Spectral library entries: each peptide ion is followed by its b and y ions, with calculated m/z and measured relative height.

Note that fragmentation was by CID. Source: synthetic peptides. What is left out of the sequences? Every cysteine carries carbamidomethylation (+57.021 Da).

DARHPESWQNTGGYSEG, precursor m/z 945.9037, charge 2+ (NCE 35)
m/z 292.114 | h 20 | id y3,
m/z 343.172 | h 140 | id b3,
m/z 455.177 | h 30 | id y4,
m/z 480.231 | h 320 | id b4,
m/z 512.199 | h 20 | id y5,
m/z 554.252 | h 10 | id b9²⁺,
m/z 569.220 | h 50 | id y6,
m/z 577.284 | h 70 | id b5,
m/z 611.273 | h 30 | id b10²⁺,
m/z 661.797 | h 60 | id b11²⁺,
m/z 670.268 | h 110 | id y7,
m/z 690.308 | h 60 | id b12²⁺,
m/z 706.327 | h 440 | id b6,
m/z 718.819 | h 170 | id b13²⁺,
m/z 784.311 | h 170 | id y8,
m/z 793.359 | h 100 | id b7,
m/z 800.350 | h 689 | id b14²⁺,
m/z 843.866 | h 430 | id b15²⁺,
m/z 852.872 | h 130 | id y15²⁺,
m/z 888.390 | h 589 | id y16²⁺,
m/z 908.388 | h 999 | id b16²⁺,
m/z 912.369 | h 170 | id y9,
m/z 979.438 | h 400 | id b8,
m/z 1098.449 | h 100 | id y10,
m/z 1107.497 | h 460 | id b9,
m/z 1185.481 | h 110 | id y11,
m/z 1221.540 | h 340 | id b10,
m/z 1314.523 | h 20 | id y12,
m/z 1322.587 | h 190 | id b11,
m/z 1379.609 | h 100 | id b12,
m/z 1411.576 | h 420 | id y13,
m/z 1436.630 | h 70 | id b13,
m/z 1548.635 | h 110 | id y14,
m/z 1599.693 | h 40 | id b14

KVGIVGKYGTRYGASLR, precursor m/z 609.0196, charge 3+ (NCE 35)
m/z 228.171 | h 13 | id b2,
m/z 398.276 | h 26 | id b4,
m/z 490.767 | h 51 | id y9²⁺,
m/z 497.345 | h 38 | id b5,
m/z 502.300 | h 26 | id b10²⁺,
m/z 503.294 | h 26 | id y5,
m/z 554.366 | h 13 | id b6,
m/z 572.299 | h 77 | id y10²⁺,
m/z 580.351 | h 26 | id b11²⁺,
m/z 636.346 | h 64 | id y11²⁺,
m/z 664.857 | h 589 | id y12²⁺,
m/z 666.357 | h 51 | id y6,
m/z 682.461 | h 26 | id b7,
m/z 714.391 | h 858 | id y13²⁺,
m/z 769.428 | h 26 | id b15²⁺,
m/z 770.933 | h 128 | id y14²⁺,
m/z 799.444 | h 999 | id y15²⁺,
m/z 825.970 | h 90 | id b16²⁺,
m/z 848.978 | h 909 | id y16²⁺

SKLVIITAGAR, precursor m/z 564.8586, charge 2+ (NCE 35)
m/z 175.119 | h 60 | id y1,
m/z 216.134 | h 170 | id b2,
m/z 246.156 | h 50 | id y2,
m/z 271.189 | h 10 | id b5²⁺,
m/z 294.677 | h 60 | id y6²⁺,
m/z 303.178 | h 100 | id y3,
m/z 327.731 | h 20 | id b6²⁺,
m/z 329.218 | h 230 | id b3,
m/z 351.219 | h 30 | id y7²⁺,
m/z 374.215 | h 120 | id y4,
m/z 400.753 | h 140 | id y8²⁺,
m/z 413.773 | h 130 | id b8²⁺,
m/z 428.287 | h 450 | id b4,
m/z 442.284 | h 70 | id b9²⁺,
m/z 457.295 | h 40 | id y9²⁺,
m/z 475.262 | h 440 | id y5,
m/z 477.803 | h 40 | id b10²⁺,
m/z 521.343 | h 90 | id y10²⁺,
m/z 541.371 | h 330 | id b5,
m/z 588.346 | h 539 | id y6,
m/z 654.455 | h 210 | id b6,
m/z 701.430 | h 999 | id y7,
m/z 755.503 | h 170 | id b7,
m/z 800.499 | h 749 | id y8,
m/z 826.540 | h 120 | id b8,
m/z 883.561 | h 30 | id b9,
m/z 913.583 | h 789 | id y9,
m/z 954.598 | h 80 | id b10

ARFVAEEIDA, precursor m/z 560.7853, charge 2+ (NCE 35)
m/z 228.146 | h 118 | id b2,
m/z 318.166 | h 176 | id y3,
m/z 402.206 | h 59 | id b7²⁺,
m/z 447.209 | h 470 | id y4,
m/z 474.282 | h 646 | id b4,
m/z 516.261 | h 235 | id b9²⁺,
m/z 525.267 | h 59 | id y9²⁺,
m/z 545.319 | h 588 | id b5,
m/z 576.251 | h 235 | id y5,
m/z 647.288 | h 411 | id y6,
m/z 674.362 | h 999 | id b6,
m/z 746.357 | h 59 | id y7,
m/z 803.405 | h 588 | id b7,
m/z 893.425 | h 118 | id y8

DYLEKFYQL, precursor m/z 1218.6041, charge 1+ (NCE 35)
m/z 392.182 | h 70 | id b3,
m/z 521.224 | h 250 | id b4,
m/z 570.292 | h 20 | id y4,
m/z 649.319 | h 170 | id b5,
m/z 698.387 | h 250 | id y5,
m/z 796.388 | h 939 | id b6,
m/z 827.430 | h 180 | id y6,
m/z 940.514 | h 140 | id y7,
m/z 959.451 | h 999 | id b7,
m/z 1087.510 | h 749 | id b8,
m/z 1103.577 | h 350 | id y8

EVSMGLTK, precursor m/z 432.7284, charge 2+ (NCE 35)
m/z 147.113 | h 80 | id y1,
m/z 229.118 | h 60 | id b2,
m/z 248.160 | h 699 | id y2,
m/z 318.673 | h 230 | id y6²⁺,
m/z 361.245 | h 100 | id y3,
m/z 418.266 | h 999 | id y4,
m/z 549.307 | h 110 | id y5,
m/z 636.339 | h 470 | id y6

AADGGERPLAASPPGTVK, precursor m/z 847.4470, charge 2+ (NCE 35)
m/z 347.229 | h 10 | id y3,
m/z 434.220 | h 30 | id b9²⁺,
m/z 469.738 | h 90 | id b10²⁺,
m/z 470.777 | h 20 | id y10²⁺,
m/z 501.194 | h 70 | id b6,
m/z 519.303 | h 10 | id y11²⁺,
m/z 548.773 | h 20 | id b12²⁺,
m/z 597.299 | h 90 | id b13²⁺,
m/z 598.356 | h 370 | id y6,
m/z 645.826 | h 30 | id b14²⁺,
m/z 657.295 | h 100 | id b7,
m/z 661.875 | h 30 | id y13²⁺,
m/z 674.336 | h 30 | id b15²⁺,
m/z 685.388 | h 110 | id y7,
m/z 690.386 | h 40 | id y14²⁺,
m/z 718.896 | h 999 | id y15²⁺,
m/z 724.860 | h 60 | id b16²⁺,
m/z 754.348 | h 40 | id b8,
m/z 756.425 | h 80 | id y8,
m/z 774.394 | h 50 | id b17²⁺,
m/z 776.410 | h 100 | id y16²⁺,
m/z 827.462 | h 50 | id y9,
m/z 867.432 | h 50 | id b9,
m/z 938.469 | h 60 | id b10,
m/z 940.546 | h 10 | id y10,
m/z 1009.506 | h 220 | id b11,
m/z 1037.599 | h 110 | id y11,
m/z 1096.538 | h 679 | id b12,
m/z 1193.591 | h 40 | id b13,
m/z 1290.644 | h 30 | id b14,
m/z 1347.665 | h 30 | id b15,
m/z 1448.713 | h 60 | id b16,
m/z 1547.781 | h 70 | id b17

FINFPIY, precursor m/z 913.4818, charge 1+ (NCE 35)
m/z 261.160 | h 20 | id b2,
m/z 295.165 | h 20 | id y2,
m/z 375.203 | h 390 | id b3,
m/z 392.218 | h 999 | id y3,
m/z 522.271 | h 819 | id b4,
m/z 539.286 | h 330 | id y4,
m/z 619.324 | h 140 | id b5,
m/z 653.329 | h 220 | id y5,
m/z 732.408 | h 719 | id b6,
m/z 766.413 | h 20 | id y6

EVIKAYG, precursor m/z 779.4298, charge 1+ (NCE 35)
m/z 229.118 | h 50 | id b2,
m/z 310.140 | h 10 | id y3,
m/z 342.202 | h 160 | id b3,
m/z 438.235 | h 360 | id y4,
m/z 470.297 | h 360 | id b4,
m/z 541.334 | h 939 | id b5,
m/z 551.319 | h 180 | id y5,
m/z 650.387 | h 70 | id y6,
m/z 704.398 | h 999 | id b6

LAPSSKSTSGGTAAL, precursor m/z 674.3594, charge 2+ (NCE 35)
m/z 489.267 | h 20 | id y6,
m/z 573.293 | h 80 | id b13²⁺,
m/z 576.299 | h 30 | id y7,
m/z 582.299 | h 999 | id y13²⁺,
m/z 584.340 | h 20 | id b6,
m/z 608.812 | h 150 | id b14²⁺,
m/z 617.817 | h 30 | id y14²⁺,
m/z 764.378 | h 10 | id y9,
m/z 772.420 | h 20 | id b8,
m/z 859.452 | h 30 | id b9,
m/z 1145.580 | h 20 | id b13,
m/z 1163.590 | h 30 | id y13

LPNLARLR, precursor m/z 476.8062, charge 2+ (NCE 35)
m/z 175.119 | h 120 | id y1,
m/z 211.144 | h 30 | id b2,
m/z 288.203 | h 70 | id y2,
m/z 314.716 | h 50 | id y5²⁺,
m/z 325.187 | h 110 | id b3,
m/z 371.738 | h 190 | id y6²⁺,
m/z 389.750 | h 30 | id b7²⁺,
m/z 420.264 | h 999 | id y7²⁺,
m/z 438.271 | h 50 | id b4,
m/z 444.304 | h 60 | id y3,
m/z 509.308 | h 20 | id b5,
m/z 515.341 | h 80 | id y4,
m/z 628.425 | h 80 | id y5,
m/z 665.409 | h 110 | id b6,
m/z 742.468 | h 90 | id y6,
m/z 778.493 | h 170 | id b7,
m/z 839.521 | h 30 | id y7

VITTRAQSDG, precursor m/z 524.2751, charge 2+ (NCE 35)
m/z 191.066 | h 30 | id y2,
m/z 213.160 | h 230 | id b2,
m/z 278.098 | h 170 | id y3,
m/z 314.207 | h 50 | id b3,
m/z 385.730 | h 30 | id b7²⁺,
m/z 406.157 | h 60 | id y4,
m/z 415.255 | h 20 | id b4,
m/z 418.199 | h 120 | id y8²⁺,
m/z 429.246 | h 40 | id b8²⁺,
m/z 474.741 | h 30 | id y9²⁺,
m/z 477.194 | h 90 | id y5,
m/z 486.759 | h 300 | id b9²⁺,
m/z 571.356 | h 120 | id b5,
m/z 633.295 | h 50 | id y6,
m/z 642.393 | h 110 | id b6,
m/z 734.343 | h 110 | id y7,
m/z 770.452 | h 480 | id b7,
m/z 835.390 | h 999 | id y8,
m/z 857.484 | h 100 | id b8,
m/z 948.474 | h 10 | id y9

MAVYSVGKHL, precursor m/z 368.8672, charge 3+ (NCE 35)
m/z 203.085 | h 70 | id b2,
m/z 302.153 | h 10 | id b3,
m/z 402.224 | h 60 | id y7²⁺,
m/z 451.758 | h 370 | id y8²⁺,
m/z 454.277 | h 30 | id y4,
m/z 487.250 | h 10 | id b9²⁺,
m/z 487.277 | h 999 | id y9²⁺,
m/z 640.378 | h 10 | id y6